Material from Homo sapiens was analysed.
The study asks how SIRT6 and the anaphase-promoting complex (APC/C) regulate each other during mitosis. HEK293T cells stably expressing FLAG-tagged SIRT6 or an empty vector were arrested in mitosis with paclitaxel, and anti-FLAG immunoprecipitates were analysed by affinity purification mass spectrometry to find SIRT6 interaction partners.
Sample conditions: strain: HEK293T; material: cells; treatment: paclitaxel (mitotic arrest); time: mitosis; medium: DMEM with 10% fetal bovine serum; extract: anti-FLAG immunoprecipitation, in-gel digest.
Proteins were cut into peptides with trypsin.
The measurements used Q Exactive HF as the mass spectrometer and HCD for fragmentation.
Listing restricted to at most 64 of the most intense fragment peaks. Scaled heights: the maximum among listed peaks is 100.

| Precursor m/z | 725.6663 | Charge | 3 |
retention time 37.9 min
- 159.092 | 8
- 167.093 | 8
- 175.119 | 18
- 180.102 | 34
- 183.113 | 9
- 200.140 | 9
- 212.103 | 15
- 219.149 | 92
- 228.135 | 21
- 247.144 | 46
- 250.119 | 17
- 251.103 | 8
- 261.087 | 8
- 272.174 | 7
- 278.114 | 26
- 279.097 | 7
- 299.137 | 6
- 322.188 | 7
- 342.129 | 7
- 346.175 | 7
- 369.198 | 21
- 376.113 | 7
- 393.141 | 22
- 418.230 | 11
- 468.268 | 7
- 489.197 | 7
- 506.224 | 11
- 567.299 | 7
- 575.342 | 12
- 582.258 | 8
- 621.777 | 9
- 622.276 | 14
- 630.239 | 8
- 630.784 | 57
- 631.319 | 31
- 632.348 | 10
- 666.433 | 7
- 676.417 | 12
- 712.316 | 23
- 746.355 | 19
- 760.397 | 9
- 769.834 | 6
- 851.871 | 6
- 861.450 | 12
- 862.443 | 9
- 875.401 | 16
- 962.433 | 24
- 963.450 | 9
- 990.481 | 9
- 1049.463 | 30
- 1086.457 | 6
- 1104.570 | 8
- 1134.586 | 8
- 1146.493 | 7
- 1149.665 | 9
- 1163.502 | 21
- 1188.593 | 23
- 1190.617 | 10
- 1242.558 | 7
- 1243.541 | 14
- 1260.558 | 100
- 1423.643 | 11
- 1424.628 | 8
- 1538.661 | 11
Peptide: FVINYDYPNSSEDYVH[+57.0215]R [0.90]
Protein: Probable ATP-dependent RNA helicase DDX17 (DDX17, Q92841)
Residues: 489-505
Precursor neutral mass: 2173.977 Da
Order taken from the database: F1-V2, I3-Y5, D13-Y14
Explained peaks: y1 (175.119); int IN-CO (200.140); int PN (212.103); a2 (219.149); int IN (228.135); b2 (247.144); int NY-CO (250.119); int YD-CO (251.103); int NY (278.114); int YD (279.097); int PNS (299.137); y2 (369.198); int NYD (393.141); y3 (468.268); int INYD (506.224); y9++ (582.258); y10-H2O++ (621.777); y10-NH3++ (622.276); int PNSSED (630.239); y10++ (630.784); y11++ (712.316); y5 (746.355); y12++ (769.834); y6 (875.401); y7 (962.433); y8 (1049.463); y9-NH3 (1146.493); y9 (1163.502); y10-H2O (1242.558); y10-NH3 (1243.541); y10 (1260.558); y12 (1538.661)